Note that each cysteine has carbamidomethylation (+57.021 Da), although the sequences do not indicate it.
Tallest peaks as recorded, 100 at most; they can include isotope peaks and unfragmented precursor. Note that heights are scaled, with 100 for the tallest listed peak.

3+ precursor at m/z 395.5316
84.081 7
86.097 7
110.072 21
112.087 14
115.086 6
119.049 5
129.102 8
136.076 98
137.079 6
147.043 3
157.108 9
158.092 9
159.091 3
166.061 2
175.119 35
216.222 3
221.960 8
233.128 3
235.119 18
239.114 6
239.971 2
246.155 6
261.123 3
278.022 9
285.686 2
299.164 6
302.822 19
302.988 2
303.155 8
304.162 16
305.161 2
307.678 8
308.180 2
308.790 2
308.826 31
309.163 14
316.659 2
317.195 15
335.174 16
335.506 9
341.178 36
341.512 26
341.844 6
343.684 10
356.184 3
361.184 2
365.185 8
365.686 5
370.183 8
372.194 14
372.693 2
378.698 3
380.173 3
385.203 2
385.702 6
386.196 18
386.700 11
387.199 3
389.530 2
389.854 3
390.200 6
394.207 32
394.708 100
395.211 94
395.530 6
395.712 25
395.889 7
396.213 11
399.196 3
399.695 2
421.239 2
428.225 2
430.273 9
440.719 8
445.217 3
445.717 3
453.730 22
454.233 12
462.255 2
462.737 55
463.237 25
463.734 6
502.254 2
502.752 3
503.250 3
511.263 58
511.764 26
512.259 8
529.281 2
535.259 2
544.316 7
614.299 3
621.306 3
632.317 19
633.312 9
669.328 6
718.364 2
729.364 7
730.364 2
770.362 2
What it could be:
1. YPHTPREER, 0.98
Modifications: none | Monoisotopic mass: 1183.5734 Da | Precursor error: -0.4 ppm | Matched intensity: 50% | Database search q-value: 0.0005 | Organism: Frankia alni | Stretches of unproven order: H3-T4, P5-E7
Annotation:
imm Y 136.076
y8(2+) 511.263
y7(2+) 462.737
y8(3+) 341.178
y1 175.119
y7(3+) 308.826
y8(3+) M+1 341.512
y8(2+) M+1 511.764
y7(2+) M+1 463.237
y7-H2O(2+) 453.730
imm H 110.072
internal PH 235.119
y2 304.162
y5-NH3(2+) 335.174
y7(3+) M+1 309.163
imm R-NH3 112.087
y7-H2O(2+) M+1 454.233
y5(2+) 343.684
y1-NH3 158.092
y1-H2O 157.108
y5-NH3 669.328
y8(3+) M+2 341.844
internal HT 239.114
imm Y M+1 137.079
precursor(3+) 395.530
a2 233.128
precursor-NH3(3+) 389.854
b2 261.123
y8-NH3(2+) M+1 503.250
b3-H2O 380.173
y8-NH3(2+) 502.752
internal PHTPRE 718.364
y8-H2O(2+) 502.254
y6-H2O(2+) 385.203
precursor-H2O(3+) 389.530

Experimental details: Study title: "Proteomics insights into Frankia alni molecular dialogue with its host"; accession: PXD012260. The sample was taken from Frankia alni ACN14a. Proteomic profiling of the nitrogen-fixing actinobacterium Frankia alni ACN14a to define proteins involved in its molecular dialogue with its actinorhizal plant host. Conditions of this sample: strain: ACN14a. Proteins were subjected to digestion with trypsin. Spectra from Q Exactive.